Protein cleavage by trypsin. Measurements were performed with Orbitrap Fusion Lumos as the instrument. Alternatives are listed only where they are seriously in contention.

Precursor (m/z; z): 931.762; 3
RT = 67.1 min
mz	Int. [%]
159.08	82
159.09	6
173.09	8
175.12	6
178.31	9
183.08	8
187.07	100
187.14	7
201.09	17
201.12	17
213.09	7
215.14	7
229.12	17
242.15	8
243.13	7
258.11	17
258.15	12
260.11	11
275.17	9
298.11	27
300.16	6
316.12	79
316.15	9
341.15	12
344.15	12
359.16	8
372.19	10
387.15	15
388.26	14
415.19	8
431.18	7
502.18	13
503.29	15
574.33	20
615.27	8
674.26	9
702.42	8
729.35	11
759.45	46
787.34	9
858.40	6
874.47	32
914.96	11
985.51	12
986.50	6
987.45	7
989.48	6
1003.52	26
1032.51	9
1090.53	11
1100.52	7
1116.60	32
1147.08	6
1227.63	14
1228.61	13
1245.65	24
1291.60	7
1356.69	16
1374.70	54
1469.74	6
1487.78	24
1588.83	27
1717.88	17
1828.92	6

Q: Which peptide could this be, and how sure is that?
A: N[+0.9840]AEADLDSMQETIEELEDGKADLQK
Certainty: high

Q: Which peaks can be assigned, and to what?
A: a2+ at 159.08, internal AE-CO at 173.09, internal AE-H2O at 183.08, b2+ at 187.07, internal AE at 201.09, internal DL-CO at 201.12, internal TI at 215.14, internal DL at 229.12, internal LQ at 242.15, internal IE at 243.13, internal QE at 258.11, y2-NH3+ at 258.15, internal MQ at 260.11, y2+ at 275.17, b3-H2O+ at 298.11, internal ADL at 300.16, b3+ at 316.12, internal LDS at 316.15, internal DLD at 344.15, a4+ at 359.16, b4+ at 387.15, y3+ at 388.26, internal ADLD at 415.19, internal DLDS at 431.18, b5+ at 502.18, y4+ at 503.29, y5+ at 574.33, b6+ at 615.27, y6+ at 702.42, y7+ at 759.45, y8+ at 874.47, y16-NH3++ at 914.96, y9-H2O+ at 985.51, y9-NH3+ at 986.50, y9+ at 1003.52, y18++ at 1032.51, y10+ at 1116.60, y11-H2O+ at 1227.63, y11-NH3+ at 1228.61, y11+ at 1245.65, y12-H2O+ at 1356.69, y12+ at 1374.70, y13-H2O+ at 1469.74, y13+ at 1487.78, y14+ at 1588.83, y15+ at 1717.88, y16-NH3+ at 1828.92

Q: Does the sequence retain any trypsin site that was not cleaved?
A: Missed cleavages: 1; C-terminal to K20.